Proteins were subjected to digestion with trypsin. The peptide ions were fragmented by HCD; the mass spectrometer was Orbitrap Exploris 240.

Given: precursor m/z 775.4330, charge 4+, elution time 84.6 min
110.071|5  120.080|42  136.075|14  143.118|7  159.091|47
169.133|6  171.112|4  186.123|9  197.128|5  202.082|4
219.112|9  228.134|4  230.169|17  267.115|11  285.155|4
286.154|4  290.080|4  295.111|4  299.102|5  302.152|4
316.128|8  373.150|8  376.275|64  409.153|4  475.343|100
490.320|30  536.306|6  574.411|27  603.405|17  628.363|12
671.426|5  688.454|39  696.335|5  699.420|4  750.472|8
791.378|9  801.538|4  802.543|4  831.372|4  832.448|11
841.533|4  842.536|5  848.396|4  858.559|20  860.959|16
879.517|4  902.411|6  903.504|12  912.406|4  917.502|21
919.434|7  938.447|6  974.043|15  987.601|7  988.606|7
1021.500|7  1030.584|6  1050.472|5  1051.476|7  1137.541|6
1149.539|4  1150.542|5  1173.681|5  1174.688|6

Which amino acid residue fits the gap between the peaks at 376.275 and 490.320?
Observed 114.045, residue mass 114.043, matched to asparagine (N).

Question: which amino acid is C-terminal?
K (lysine).

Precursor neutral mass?
The value is 3097.703 Da, the product of (m/z − 1.00728) and 4.

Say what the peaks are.
376.275 (y1 +K[+229.1629]), 490.320 (y2 +N), 603.405 (y3 +I), 750.472 (y4 +F), 879.517 (y5 +E), 628.363 (b4), 1021.500 (b7 +FMD), 832.448 (b11++), 860.959 (b12++ +G), 917.502 (b13++ +I), 974.043 (b14++ +I), 1030.584 (b15++ +L), 120.080 (imm(F)), 230.169 (cleaved tag)

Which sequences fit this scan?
{"[+229.1629]-IGNNFMDGLK[+229.1629]DGIILC[+57.0215]EFINK[+229.1629]": 0.99}